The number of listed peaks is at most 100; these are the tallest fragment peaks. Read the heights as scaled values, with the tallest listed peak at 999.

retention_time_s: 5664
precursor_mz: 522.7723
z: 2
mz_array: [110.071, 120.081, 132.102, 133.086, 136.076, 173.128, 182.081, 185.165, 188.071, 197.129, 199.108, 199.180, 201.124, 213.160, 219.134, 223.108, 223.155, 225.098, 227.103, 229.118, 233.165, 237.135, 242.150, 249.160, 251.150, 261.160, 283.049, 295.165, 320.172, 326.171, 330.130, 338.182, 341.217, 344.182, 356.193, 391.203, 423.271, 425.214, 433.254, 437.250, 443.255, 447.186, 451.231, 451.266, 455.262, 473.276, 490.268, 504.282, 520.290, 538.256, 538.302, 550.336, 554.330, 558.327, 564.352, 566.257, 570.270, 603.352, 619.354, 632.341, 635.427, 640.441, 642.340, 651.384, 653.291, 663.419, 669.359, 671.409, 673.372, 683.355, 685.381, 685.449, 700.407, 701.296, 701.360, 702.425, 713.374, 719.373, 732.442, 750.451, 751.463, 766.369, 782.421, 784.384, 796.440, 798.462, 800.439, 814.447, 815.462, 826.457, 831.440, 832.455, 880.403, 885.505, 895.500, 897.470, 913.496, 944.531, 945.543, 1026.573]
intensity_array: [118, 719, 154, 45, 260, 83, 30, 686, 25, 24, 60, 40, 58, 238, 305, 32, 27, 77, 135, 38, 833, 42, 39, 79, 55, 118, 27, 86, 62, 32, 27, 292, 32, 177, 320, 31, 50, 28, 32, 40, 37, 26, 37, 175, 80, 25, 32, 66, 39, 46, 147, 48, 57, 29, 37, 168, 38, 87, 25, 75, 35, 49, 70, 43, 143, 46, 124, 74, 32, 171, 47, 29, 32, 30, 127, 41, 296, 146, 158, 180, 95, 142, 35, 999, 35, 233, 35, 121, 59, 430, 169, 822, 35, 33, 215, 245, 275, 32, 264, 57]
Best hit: FLDDVVHSL
ID confidence: 99%
Other candidates: none found
Modified residues: none | Precursor mass error: +1.2 ppm | Share of listed intensity explained: 36% | Protein match: Probable JmjC domain-containing histone demethylation protein 2C (JMJD1C, Q15652) | Precursor neutral mass: 1043.530 Da | Residues the ladder does not order: none
Peaks accounted for: imm H (110.071), imm F (120.081), y1 (132.102), y2-H2O (201.124), y2 (219.134), a2 (233.165), b2 (261.160), internal-DDV (330.130), y3-H2O (338.182), y3 (356.193), y4-H2O (437.250), internal-DVVH (451.231), y4 (455.262), y5 (554.330), y6 (669.359), y7-H2O (766.369), y7 (784.384), y8 (897.470)
Probably mixed in: VLLSHLSYL (2+), giving b2 (213.160), y2 (295.165), b5 (550.336), y5 (632.341), b6 (663.419), y6 (719.373), b7 (750.451), y7 (832.455), y8 (945.543)

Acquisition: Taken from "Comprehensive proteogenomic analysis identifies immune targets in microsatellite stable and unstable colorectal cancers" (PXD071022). The sample was sourced from Homo sapiens. The spectra come from peptides that were not subjected to protease digestion. Run on Orbitrap Ascend.